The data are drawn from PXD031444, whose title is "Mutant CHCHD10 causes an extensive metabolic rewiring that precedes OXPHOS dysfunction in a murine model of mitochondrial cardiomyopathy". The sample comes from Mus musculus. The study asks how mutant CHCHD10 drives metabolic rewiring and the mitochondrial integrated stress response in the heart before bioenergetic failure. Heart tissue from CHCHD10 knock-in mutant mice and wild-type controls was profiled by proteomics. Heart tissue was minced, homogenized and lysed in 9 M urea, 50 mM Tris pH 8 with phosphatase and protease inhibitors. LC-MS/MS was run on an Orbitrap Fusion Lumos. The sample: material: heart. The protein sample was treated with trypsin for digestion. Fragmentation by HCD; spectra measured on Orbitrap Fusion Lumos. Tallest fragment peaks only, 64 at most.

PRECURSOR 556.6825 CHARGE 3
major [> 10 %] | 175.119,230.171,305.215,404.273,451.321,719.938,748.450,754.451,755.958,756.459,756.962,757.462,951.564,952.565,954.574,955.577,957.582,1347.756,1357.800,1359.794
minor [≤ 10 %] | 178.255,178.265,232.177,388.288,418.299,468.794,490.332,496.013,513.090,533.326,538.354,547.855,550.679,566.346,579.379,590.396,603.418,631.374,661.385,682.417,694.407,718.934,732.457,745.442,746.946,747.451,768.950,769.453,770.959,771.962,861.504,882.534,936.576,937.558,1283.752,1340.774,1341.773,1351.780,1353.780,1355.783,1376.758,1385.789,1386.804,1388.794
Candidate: K(tmtpro)GIEESLK(tmtpro)R [medium, 70%]
Observed mass: 1667.026 Da
Peak annotations: y4²⁺ at 404.27; y1 at 175.12; cleaved tag at 305.22; y5²⁺ at 468.79; b4 at 732.46; b2 at 490.33; b3 at 603.42; b5 at 861.50; y2-NH3 at 590.40; parent-H2O³⁺ at 550.68; y5 at 936.58